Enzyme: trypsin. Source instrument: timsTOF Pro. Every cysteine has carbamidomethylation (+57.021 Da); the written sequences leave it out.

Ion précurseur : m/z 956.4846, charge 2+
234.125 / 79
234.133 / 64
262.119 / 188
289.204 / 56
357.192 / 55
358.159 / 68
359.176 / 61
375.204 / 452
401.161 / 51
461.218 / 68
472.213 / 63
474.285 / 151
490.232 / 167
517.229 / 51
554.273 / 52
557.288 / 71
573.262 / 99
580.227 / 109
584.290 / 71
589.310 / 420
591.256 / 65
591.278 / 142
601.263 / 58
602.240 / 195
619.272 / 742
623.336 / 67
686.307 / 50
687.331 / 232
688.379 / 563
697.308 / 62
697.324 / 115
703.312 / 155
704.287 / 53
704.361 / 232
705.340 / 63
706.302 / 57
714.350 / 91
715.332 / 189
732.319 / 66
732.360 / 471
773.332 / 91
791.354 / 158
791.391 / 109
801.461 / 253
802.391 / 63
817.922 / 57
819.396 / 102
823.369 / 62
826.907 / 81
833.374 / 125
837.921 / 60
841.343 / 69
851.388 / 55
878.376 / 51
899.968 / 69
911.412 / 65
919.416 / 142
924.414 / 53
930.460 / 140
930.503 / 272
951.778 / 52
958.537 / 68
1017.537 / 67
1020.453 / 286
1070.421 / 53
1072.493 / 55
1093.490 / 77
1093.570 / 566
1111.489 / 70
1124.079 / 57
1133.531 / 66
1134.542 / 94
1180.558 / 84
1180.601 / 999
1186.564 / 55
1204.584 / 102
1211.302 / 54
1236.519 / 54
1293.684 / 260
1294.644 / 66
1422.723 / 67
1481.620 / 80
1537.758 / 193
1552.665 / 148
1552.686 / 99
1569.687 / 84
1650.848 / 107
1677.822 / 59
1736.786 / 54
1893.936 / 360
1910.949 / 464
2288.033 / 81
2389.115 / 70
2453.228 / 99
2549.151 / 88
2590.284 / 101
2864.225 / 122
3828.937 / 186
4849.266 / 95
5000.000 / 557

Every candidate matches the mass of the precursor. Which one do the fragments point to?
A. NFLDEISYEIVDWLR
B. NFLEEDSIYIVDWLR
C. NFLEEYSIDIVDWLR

Option A, NFLDEISYEIVDWLR.

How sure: 0.99
Identified fragments:
y_3 474.285
y_4 589.310
y_5 688.379
y_6 801.461
y_7 930.503
y_8 1093.570
y_9 1180.601
y_10 1293.684
y_11 1422.723
y_12 1537.758
y_13 1650.848
b_2 262.119
b_3 375.204
b_4 490.232
b_5 619.272
b_6 732.360
b_7 819.396
b_9 1111.489
b_3-H2O 357.192
b_4-H2O 472.213
b_5-H2O 601.263
b_5-NH3 602.240
b_6-H2O 714.350
b_6-NH3 715.332
b_9-H2O 1093.490
a_2 234.125
a_5 591.278
a_6 704.361
a_7 791.391
internal LDE 358.159